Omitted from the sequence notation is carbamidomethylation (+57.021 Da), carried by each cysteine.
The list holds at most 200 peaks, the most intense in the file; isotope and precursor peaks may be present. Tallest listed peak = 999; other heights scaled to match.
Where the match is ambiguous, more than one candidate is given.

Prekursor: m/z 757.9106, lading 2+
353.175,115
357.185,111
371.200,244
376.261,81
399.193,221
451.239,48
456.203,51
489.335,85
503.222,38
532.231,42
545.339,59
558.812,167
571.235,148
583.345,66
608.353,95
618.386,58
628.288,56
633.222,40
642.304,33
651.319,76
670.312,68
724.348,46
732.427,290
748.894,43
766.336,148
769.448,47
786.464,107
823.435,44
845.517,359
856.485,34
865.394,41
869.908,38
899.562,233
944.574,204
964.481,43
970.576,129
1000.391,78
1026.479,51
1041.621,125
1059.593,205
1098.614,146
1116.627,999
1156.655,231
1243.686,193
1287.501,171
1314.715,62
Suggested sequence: (pyro)-QSTVGDVINELKTK
Confidence: confident, 99%
Modified residues: cyclisation to pyroglutamate on the N-terminus
Formula: C65H111N17O24
Precursor mass error: +5.2 ppm
Bonds covered: 9 of 13
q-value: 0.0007
Measured neutral mass: 1513.807 Da
Order not shown by the fragments: Q1-T3, K12-K14
Annotation: 376.26 y3, 399.19 b4, 456.20 b5, 489.34 y4, 558.81 y10++, 571.24 b6, 608.35 y11++, 618.39 y5, 670.31 b7, 732.43 y6, 748.89 precursor-H2O++, 845.52 y7, 944.57 y8, 1026.48 b10, 1059.59 y9, 1098.61 y10-H2O, 1116.63 y10

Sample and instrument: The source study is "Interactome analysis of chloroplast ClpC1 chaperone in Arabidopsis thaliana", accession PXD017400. The sample was obtained from Arabidopsis thaliana. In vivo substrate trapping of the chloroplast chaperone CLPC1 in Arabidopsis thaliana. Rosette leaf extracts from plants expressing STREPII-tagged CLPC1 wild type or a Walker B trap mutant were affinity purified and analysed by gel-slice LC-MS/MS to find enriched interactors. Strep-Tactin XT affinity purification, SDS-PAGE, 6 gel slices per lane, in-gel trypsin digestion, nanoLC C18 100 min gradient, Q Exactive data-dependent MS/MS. The sample: material: rosette leaf, StrepTactin affinity eluate. The enzyme used for digestion was trypsin. What were the spectra measured on? Q Exactive.